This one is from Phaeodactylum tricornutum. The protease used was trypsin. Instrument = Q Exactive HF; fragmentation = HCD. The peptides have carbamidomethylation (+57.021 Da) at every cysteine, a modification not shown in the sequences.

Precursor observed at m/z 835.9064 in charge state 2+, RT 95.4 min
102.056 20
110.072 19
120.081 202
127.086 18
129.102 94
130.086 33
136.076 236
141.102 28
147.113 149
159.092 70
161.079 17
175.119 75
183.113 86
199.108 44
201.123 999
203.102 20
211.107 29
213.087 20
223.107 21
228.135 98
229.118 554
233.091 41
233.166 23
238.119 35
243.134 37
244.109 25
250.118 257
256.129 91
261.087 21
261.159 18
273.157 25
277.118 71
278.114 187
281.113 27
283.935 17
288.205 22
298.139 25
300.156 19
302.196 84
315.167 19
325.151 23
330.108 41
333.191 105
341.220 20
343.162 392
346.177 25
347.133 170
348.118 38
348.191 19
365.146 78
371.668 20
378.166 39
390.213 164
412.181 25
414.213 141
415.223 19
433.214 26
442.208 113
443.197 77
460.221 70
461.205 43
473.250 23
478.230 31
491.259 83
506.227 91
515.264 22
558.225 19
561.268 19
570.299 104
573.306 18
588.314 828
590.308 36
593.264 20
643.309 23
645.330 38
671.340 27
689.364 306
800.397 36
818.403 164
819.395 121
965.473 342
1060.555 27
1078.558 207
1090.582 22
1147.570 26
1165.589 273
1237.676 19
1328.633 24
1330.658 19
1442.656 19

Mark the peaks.
a2 = 201.123, y5 = 588.314, b2 = 229.118, b3 = 343.162, y8 = 965.473, y6 = 689.364, y10 = 1165.589, internal NY-28 = 250.118, imm Y = 136.076, y9 = 1078.558, imm F = 120.081, internal NY = 278.114, internal NYS-18 = 347.133, y3 = 390.213, y7 = 818.403, y1 = 147.113, internal PTGW = 442.208, y2 = 333.191, y5-18 = 570.299, internal LN = 228.135, y1-18 = 129.102, b4 = 506.227, internal PTG = 256.129, y4 = 491.259, internal NYS = 365.146, internal FE = 277.118, imm W = 159.092, internal TP = 199.108, internal FET = 378.166, y7-18 = 800.397, internal PTG-18 = 238.119, y1-17 = 130.086, a4 = 478.230, b2-18 = 211.107, y9-18 = 1060.555, y10-18 = 1147.570, internal GW = 244.109, y4-18 = 473.250, b3-18 = 325.151, internal LF-28 = 233.166, imm E = 102.056, a3 = 315.167, internal TPT = 300.156, internal SLF = 348.191, internal LF = 261.159

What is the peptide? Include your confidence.
DLNYSLFETPTGWK - 99%

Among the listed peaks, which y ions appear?
y1, y2, y3, y4, y5, y6, y7, y8, y9 and y10.

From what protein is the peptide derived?
UDP-Glucose-Pyrophosphorylase/Phosphoglucomutase (UGP/PGM, B7GE51), residues 834 to 847.

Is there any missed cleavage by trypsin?
The peptide contains none.

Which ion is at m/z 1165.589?
m/z: 1165.589 | Ion: y10 | Description: the last 10 residues (SLFETPTGWK), charge 1+